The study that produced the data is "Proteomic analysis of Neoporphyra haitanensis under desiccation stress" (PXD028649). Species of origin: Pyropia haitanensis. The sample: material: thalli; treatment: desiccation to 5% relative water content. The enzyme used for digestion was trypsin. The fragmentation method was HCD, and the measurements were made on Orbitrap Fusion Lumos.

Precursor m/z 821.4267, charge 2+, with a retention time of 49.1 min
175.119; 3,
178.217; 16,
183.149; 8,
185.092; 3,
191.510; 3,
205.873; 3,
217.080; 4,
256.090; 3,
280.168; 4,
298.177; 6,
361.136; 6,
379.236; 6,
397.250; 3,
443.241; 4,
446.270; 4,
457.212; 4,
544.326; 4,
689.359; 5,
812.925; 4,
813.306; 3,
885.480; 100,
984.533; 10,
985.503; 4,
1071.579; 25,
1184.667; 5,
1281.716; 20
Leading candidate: DTGSPISVPVGADTLGR
Est. probability: 0.99
Precursor mass error: +1.1 ppm
Cleavages seen: 9 of 16
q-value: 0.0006
Source protein: ATP synthase subunit beta, chloroplastic (atpB, M9PRR3)
Location: 76-92
Precursor neutral mass: 1640.839 Da
Ion assignments: 175.119: y1 | 185.092: internal SP | 217.080: b2 | 256.090: b3-H2O | 280.168: internal SPI-H2O | 298.177: internal SPI | 361.136: b4 | 443.241: y9^2+ | 446.270: y4 | 689.359: y7 | 812.925: p-NH3^2+ | 885.480: y9 | 984.533: y10 | 1071.579: y11 | 1184.667: y12 | 1281.716: y13